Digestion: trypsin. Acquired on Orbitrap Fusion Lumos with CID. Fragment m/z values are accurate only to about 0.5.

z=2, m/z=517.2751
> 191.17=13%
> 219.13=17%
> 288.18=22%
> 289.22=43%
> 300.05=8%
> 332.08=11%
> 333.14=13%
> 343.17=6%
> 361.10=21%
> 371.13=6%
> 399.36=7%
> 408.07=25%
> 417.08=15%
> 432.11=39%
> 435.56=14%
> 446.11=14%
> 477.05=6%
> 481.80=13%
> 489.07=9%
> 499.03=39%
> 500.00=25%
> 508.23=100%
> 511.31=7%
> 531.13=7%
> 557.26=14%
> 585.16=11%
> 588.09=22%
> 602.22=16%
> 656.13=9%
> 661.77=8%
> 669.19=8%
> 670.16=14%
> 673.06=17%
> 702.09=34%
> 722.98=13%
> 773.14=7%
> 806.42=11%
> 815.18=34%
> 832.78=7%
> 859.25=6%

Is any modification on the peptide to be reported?
Nope.

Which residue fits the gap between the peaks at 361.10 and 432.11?
The gap is 71.01, which matches alanine (A), residue mass 71.04.

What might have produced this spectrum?
AFINGVAGER
Estimated confidence: 99%
Next best: none close

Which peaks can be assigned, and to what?
191.17 → a2
219.13 → b2
332.08 → b3
361.10 → y3
408.07 → y8(2+)
432.11 → y4
446.11 → b4
481.80 → y9(2+)
508.23 → p-H2O(2+)
531.13 → y5
585.16 → b6-NH3
588.09 → y6
602.22 → b6
656.13 → b7-NH3
673.06 → b7
702.09 → y7
815.18 → y8
859.25 → b9